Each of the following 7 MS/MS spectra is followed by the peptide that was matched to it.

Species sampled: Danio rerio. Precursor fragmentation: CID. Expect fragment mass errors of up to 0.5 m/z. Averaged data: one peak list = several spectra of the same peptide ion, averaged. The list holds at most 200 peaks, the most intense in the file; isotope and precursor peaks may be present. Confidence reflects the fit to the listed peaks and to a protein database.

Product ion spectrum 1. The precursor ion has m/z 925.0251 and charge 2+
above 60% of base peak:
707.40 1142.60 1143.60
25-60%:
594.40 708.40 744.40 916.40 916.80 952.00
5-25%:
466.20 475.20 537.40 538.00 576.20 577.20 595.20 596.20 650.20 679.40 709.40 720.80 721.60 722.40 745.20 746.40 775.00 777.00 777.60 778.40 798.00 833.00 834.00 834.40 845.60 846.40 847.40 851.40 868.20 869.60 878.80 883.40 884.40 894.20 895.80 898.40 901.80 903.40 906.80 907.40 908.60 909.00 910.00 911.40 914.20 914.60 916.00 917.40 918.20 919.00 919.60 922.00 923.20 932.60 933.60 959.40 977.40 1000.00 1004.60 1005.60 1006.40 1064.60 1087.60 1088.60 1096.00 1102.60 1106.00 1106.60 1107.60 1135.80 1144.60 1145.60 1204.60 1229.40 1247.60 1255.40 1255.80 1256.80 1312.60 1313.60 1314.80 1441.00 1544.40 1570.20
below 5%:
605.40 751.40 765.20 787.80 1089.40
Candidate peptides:
1. Q[-17.0265]ALLGAGLPLSTPATTINK: 99%
Assigned peaks: 466.20 (b5) | 475.20 (y4) | 537.40 (b6) | 576.20 (y5 or b7-18) | 594.40 (b7) | 679.40 (a8) | 707.40 (b8) | 708.40 (b8 13C) | 744.40 (y7) | 777.60 (y16^2+) | 834.00 (y17^2+) | 845.60 (y8) | 846.40 (y8 13C) | 869.60 (y18^2+) | 916.40 (precursor-18^2+) | 932.60 (y9) | 1004.60 (b11) | 1087.60 (b12-18) | 1142.60 (y11) | 1143.60 (y11 13C) | 1312.60 (y13)

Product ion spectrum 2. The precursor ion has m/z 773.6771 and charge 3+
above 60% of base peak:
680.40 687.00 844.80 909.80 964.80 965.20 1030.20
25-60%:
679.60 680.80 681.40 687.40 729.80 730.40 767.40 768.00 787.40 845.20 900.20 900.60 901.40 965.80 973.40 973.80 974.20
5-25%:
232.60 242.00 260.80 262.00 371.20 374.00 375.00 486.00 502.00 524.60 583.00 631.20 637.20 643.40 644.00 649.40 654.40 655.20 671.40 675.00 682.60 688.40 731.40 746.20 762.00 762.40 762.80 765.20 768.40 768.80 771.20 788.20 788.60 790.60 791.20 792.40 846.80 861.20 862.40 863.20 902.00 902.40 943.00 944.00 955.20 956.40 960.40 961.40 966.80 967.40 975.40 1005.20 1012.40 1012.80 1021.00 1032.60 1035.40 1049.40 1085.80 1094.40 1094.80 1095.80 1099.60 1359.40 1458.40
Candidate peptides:
1. MEIQEDDVPTLWAHGFC[+57.0215]DR: 99%
Assigned peaks: 374.00 (b3 or b6^2+) | 631.20 (b5) | 637.20 (y5-17) | 649.40 (y16^3+) | 654.40 (y5) | 680.40 (y11^2+) | 687.00 (y17^3+) | 729.80 (y12^2+ or b12^2+) | 746.20 (b6) | 765.20 (b13^2+) | 768.00 (precursor-18^3+) | 787.40 (y13^2+) | 791.20 (y6) | 844.80 (y14^2+) | 861.20 (b7) | 862.40 (y7) | 909.80 (y15^2+) | 960.40 (b8) | 961.40 (b8 13C) | 973.40 (y16^2+) | 1030.20 (y17^2+) | 1094.40 (y18^2+) | 1458.40 (y12)

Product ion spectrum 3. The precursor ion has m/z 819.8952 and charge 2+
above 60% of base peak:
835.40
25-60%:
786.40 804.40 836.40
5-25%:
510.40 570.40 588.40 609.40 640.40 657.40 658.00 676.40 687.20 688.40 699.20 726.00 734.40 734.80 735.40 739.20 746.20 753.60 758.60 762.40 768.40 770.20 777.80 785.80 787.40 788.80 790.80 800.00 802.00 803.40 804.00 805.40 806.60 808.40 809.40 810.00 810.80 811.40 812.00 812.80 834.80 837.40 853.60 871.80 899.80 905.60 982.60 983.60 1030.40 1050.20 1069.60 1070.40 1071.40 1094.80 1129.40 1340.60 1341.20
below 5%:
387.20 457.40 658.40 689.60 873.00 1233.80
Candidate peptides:
1. AVQGDVSFPPMDFTK: 90%
Assigned peaks: 510.40 (y4) | 570.40 (b6) | 640.40 (b7-17) | 657.40 (b7) | 726.00 (y13-18^2+) | 734.80 (y13^2+) | 786.40 (b8-18) | 804.40 (b8) | 835.40 (y7) | 836.40 (y7 13C) | 982.60 (y8) | 983.60 (y8 13C) | 1069.60 (y9) | 1070.40 (y9 13C) | 1129.40 (b11) | 1340.60 (y12)

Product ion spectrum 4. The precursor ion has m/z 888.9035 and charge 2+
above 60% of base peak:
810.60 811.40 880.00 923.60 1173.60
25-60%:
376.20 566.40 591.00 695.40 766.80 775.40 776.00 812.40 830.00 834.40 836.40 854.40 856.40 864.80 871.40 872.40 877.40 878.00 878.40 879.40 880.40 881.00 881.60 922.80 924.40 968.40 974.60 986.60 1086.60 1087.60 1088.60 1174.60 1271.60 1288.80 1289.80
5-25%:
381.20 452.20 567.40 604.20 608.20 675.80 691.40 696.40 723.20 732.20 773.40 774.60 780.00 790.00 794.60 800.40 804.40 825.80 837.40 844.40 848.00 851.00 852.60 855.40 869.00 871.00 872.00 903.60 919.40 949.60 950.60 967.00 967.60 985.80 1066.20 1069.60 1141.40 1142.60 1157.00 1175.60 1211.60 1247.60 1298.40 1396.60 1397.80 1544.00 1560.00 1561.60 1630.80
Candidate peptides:
1. LDM[+15.9949]LDSYIDENAYAK: 99%
Assigned peaks: 376.20 (b3) | 381.20 (y3) | 452.20 (y4) | 566.40 (y5) | 604.20 (b5) | 691.40 (b6) | 695.40 (y6) | 696.40 (y6 13C) | 810.60 (y7) | 836.40 (b7-18) | 837.40 (b7-18 13C) | 854.40 (b7) | 855.40 (b7 13C) | 880.00 (precursor-18^2+) | 923.60 (y8) | 924.40 (y8 13C) | 949.60 (b8-18) | 967.60 (b8) | 1069.60 (y9-17) | 1086.60 (y9) | 1087.60 (y9 13C) | 1173.60 (y10) | 1174.60 (y10 13C) | 1211.60 (b10) | 1271.60 (y11-17) | 1288.80 (y11) | 1289.80 (y11 13C) | 1396.60 (b12) | 1630.80 (b14)

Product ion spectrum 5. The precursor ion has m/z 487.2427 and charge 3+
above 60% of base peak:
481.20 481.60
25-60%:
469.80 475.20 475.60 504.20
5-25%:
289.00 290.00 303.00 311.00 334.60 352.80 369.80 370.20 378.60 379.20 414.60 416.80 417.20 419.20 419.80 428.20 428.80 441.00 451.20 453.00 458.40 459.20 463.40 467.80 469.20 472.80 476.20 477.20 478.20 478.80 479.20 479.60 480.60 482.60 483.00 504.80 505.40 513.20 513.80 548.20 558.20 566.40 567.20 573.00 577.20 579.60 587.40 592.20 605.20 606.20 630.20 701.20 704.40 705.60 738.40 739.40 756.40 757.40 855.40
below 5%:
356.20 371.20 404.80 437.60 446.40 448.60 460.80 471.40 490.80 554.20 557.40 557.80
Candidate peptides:
1. EAQDQLAVTSQNR: 99%
Assigned peaks: 289.00 (y2) | 369.80 (b7-18^2+) | 378.60 (b7^2+) | 417.20 (y3) | 419.20 (b8-18^2+) | 428.20 (b8^2+) | 469.80 (b9-18^2+) | 478.80 (b9^2+) | 481.60 (precursor-18^3+) | 504.20 (y4) | 513.20 (b10-18^2+) | 605.20 (y5) | 606.20 (y5 13C) | 630.20 (y11^2+) | 704.40 (y6) | 705.60 (y6 13C) | 756.40 (b7) | 855.40 (b8)

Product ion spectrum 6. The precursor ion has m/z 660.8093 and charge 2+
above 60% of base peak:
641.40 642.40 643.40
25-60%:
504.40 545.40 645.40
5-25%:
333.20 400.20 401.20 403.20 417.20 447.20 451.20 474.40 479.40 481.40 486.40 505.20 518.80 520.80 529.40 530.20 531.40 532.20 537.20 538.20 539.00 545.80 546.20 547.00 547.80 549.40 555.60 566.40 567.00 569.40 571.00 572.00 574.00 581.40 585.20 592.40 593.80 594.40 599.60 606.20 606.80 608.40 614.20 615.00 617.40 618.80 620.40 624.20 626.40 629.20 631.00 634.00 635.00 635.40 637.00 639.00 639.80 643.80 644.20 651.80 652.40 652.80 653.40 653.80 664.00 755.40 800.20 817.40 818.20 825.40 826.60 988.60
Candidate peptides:
1. MNSYAIHGSGAGR: 99%
Assigned peaks: 333.20 (b3) | 447.20 (y5) | 504.40 (y6) | 549.40 (b5-18) | 624.20 (y7-17) | 641.40 (y7) | 651.80 (precursor-18^2+) | 817.40 (b7) | 825.40 (y9) | 826.60 (y9 13C) | 988.60 (y10)

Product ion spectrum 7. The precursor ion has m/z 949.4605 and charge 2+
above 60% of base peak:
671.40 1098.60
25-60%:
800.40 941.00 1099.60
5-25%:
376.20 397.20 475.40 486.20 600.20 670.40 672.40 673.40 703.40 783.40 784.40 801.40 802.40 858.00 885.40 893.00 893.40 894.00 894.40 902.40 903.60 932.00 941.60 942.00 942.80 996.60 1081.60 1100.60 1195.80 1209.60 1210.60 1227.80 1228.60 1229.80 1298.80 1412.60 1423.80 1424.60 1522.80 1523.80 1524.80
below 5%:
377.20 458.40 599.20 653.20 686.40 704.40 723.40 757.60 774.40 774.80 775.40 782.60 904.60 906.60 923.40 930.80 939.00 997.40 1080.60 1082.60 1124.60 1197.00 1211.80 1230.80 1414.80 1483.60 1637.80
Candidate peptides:
1. [+42.0106]-AATEANAEPVQADIVDNK: 99%
Assigned peaks: 376.20 (y3) | 377.20 (y3 13C) | 397.20 (b4-18) | 475.40 (y4) | 486.20 (b5) | 600.20 (b6) | 671.40 (b7) | 672.40 (b7 13C) | 686.40 (y6-17) | 703.40 (y6) | 704.40 (y6 13C) | 774.40 (y7) | 783.40 (b8-17) | 784.40 (b8-17 13C) | 800.40 (b8) | 801.40 (b8 13C) | 885.40 (y8-17) | 893.40 (y17^2+) | 902.40 (y8) | 903.60 (y8 13C) | 996.60 (b10) | 997.40 (b10 13C) | 1080.60 (y10-18) | 1081.60 (y10-17) | 1082.60 (y10-17 13C) | 1098.60 (y10) | 1099.60 (y10 13C) | 1124.60 (b11) | 1209.60 (y11-18) | 1227.80 (y11) | 1298.80 (y12) | 1423.80 (b14) | 1522.80 (b15) | 1523.80 (b15 13C) | 1637.80 (b16)